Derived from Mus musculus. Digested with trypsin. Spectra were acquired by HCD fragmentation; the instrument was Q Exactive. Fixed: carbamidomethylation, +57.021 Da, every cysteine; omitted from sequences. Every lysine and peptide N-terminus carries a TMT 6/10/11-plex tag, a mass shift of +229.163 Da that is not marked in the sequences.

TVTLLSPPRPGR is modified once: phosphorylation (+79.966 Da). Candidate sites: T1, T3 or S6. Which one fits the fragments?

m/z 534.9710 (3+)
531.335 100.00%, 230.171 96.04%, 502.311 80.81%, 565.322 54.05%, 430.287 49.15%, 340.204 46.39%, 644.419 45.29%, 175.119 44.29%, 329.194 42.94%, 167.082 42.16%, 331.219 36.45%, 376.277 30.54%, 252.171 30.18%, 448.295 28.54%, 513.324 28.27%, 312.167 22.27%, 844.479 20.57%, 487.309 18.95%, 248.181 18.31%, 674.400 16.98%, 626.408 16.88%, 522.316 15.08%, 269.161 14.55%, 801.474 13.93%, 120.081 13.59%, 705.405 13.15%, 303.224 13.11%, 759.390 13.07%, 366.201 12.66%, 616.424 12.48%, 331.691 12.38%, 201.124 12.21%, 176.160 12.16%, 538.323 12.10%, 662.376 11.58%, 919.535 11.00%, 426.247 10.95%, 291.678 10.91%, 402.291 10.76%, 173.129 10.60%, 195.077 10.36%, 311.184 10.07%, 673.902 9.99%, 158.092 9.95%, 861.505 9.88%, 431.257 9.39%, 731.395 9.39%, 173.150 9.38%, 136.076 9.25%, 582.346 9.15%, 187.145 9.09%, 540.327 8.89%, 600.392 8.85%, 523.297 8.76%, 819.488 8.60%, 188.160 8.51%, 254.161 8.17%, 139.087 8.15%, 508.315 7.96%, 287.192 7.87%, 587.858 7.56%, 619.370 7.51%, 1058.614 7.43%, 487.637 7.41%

Agreement with b_3 at 531.335 and b_4 at 644.419 is found for S6 but not for T3. S6 fits b_2 at 430.287, b_3 at 531.335 and b_4 at 644.419; the alternative, T1, fails to. So it is S6: TVTLLS(ph)PPRPGR.

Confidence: 0.99
Matched peaks: {"y_1-NH3": 158.092, "VT-CO internal": 173.129, "y_1": 175.119, "VT internal": 201.124, "tag ion": 230.171, "PR internal": 254.161, "y_5^2": 291.678, "a_1": 303.224, "y_3-H2O": 311.184, "y_3-NH3": 312.167, "y_3": 329.194, "b_1": 331.219, "y_6-NH3^2": 331.691, "y_6^2": 340.204, "a_2": 402.291, "b_2": 430.287, "y_8-H3PO4^2": 431.257, "parent-H3PO4^3": 502.311, "b_3-H2O": 513.324, "b_3": 531.335, "y_10-H3PO4^2": 538.323, "y_5-NH3": 565.322, "y_5": 582.346, "y_11-H3PO4^2": 587.858, "a_4": 616.424, "b_4-H2O": 626.408, "b_4": 644.419, "y_6-NH3": 662.376, "y_8-H3PO4": 861.505}